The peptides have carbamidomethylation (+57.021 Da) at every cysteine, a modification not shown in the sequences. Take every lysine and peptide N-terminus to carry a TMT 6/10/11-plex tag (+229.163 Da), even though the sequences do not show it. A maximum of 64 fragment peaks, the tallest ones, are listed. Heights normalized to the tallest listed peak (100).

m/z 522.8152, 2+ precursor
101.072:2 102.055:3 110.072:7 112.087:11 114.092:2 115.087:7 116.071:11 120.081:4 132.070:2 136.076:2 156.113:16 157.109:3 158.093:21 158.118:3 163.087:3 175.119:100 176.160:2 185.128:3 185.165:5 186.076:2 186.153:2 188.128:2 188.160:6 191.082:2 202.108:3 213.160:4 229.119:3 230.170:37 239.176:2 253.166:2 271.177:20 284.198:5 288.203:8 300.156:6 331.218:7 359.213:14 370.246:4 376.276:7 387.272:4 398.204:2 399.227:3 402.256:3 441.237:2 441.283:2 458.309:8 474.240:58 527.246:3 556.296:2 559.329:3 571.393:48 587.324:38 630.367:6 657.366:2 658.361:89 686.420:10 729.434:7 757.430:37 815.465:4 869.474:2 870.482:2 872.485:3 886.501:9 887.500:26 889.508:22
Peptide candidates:
1) EDIAVIR - confident
Modified residues: only the fixed ones
Monoisotopic mass: 1043.6178 Da
Precursor error: -1.9 ppm
Bonds covered: 6 of 6
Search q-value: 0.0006
Species: Mus musculus
Measured neutral mass: 1043.616 Da
Fragment matches: y1+ = 175.12; y2+ = 288.20; y3+ = 387.27; y4+ = 458.31; y5+ = 571.39; y6+ = 686.42; b1+ = 359.21; b2+ = 474.24; b3+ = 587.32; b4+ = 658.36; b5+ = 757.43; y1-H2O+ = 157.11; y1-NH3+ = 158.09; y2-NH3+ = 271.18; y3-NH3+ = 370.25; y4-NH3+ = 441.28; a1+ = 331.22; a3+ = 559.33; a4+ = 630.37; a5+ = 729.43; int IA = 185.13; int VI-CO = 185.17; int VI = 213.16; int DI = 229.12; int IAV = 284.20; int DIA = 300.16; int DIAV = 399.23; immonium E = 102.06; immonium R-NH3 = 112.09; intact tag = 230.17

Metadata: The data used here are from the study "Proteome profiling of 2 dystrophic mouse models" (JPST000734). Sample origin: Mus musculus. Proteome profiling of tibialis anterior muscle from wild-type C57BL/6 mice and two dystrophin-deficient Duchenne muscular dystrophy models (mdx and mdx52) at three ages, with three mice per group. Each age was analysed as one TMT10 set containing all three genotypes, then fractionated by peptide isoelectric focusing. Experimental condition: strain: C57BL/6 background; material: tibialis anterior muscle; health: mixed: healthy and Duchenne muscular dystrophy models; time: 16 weeks of age; multiplexed genotypes: wild type, mdx, mdx52 (3 mice each); fraction: IEF fraction 31. Protease: trypsin. For these measurements the instrument was Q Exactive and fragmentation was done by HCD.